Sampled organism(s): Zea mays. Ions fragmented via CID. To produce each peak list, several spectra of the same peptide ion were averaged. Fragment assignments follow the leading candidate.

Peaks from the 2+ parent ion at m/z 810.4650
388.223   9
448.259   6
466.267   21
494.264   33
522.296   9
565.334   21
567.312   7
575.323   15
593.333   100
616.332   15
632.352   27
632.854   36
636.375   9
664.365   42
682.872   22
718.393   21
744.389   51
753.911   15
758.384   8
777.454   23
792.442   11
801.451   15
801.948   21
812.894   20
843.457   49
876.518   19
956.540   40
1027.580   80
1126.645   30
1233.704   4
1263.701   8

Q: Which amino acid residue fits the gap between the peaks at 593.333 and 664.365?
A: The distance between the peaks is 71.032, which fits the residue mass of alanine (A), 71.037.

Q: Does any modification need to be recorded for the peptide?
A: No.

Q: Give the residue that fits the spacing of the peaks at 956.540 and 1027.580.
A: That is a gap of 71.040, so it matches alanine (A) (residue mass 71.037).

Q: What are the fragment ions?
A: 388.22 y_4, 616.33 y_6, 744.39 y_7, 843.46 y_8, 956.54 y_9, 1027.58 y_10, 1126.65 y_11, 1263.70 y_12, 632.35 y_12(2+), 682.87 y_13(2+), 718.39 y_14(2+), 753.91 y_15(2+), 494.26 b_5, 593.33 b_6, 664.37 b_7, 777.45 b_8, 876.52 b_9, 567.31 b_11(2+), 575.32 b_6-H2O, 466.27 a_5, 565.33 a_6, 636.38 a_7, 801.45 p-H2O(2+), 801.95 p-NH3(2+), 632.85 y_12(2+) isotope

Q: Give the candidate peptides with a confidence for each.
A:
#1 LAATHVALVQEVAAAR (99%)

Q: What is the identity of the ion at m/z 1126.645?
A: mz=1126.645; ion=y_11; description=the last 11 residues (VALVQEVAAAR), charge 1+

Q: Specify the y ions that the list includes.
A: y4, y6, y7, y8, y9, y10, y11, y12, y13, y14 and y15.

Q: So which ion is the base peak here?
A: mz=593.333; ion=b_6; description=the first 6 residues (LAATHV), charge 1+

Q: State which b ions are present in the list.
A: b5, b6, b7, b8, b9 and b11.